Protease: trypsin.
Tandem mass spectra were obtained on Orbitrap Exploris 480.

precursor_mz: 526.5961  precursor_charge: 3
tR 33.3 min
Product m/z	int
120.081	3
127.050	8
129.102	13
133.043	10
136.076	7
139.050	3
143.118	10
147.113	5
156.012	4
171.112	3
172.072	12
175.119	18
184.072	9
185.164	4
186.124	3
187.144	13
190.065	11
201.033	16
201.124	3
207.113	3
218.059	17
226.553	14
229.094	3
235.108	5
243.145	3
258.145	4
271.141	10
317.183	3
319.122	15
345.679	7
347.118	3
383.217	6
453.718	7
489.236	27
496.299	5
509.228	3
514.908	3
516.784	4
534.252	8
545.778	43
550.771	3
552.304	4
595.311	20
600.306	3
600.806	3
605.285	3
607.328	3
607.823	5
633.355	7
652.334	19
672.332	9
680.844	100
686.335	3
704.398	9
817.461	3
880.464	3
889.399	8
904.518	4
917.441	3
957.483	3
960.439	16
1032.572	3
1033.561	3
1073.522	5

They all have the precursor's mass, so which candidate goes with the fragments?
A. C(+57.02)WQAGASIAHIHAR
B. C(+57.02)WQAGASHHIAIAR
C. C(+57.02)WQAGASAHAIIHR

The answer is A.

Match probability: 99%
What each peak is: 133.04 a1, 175.12 y1, 317.18 y5++, 319.12 a2, 347.12 b2, 383.22 y3, 496.30 y4, 516.78 y10++, 552.30 y11++, 607.33 y12-H2O++, 607.82 y12-NH3++, 633.36 y5, 704.40 y6, 904.52 y8, 1032.57 y10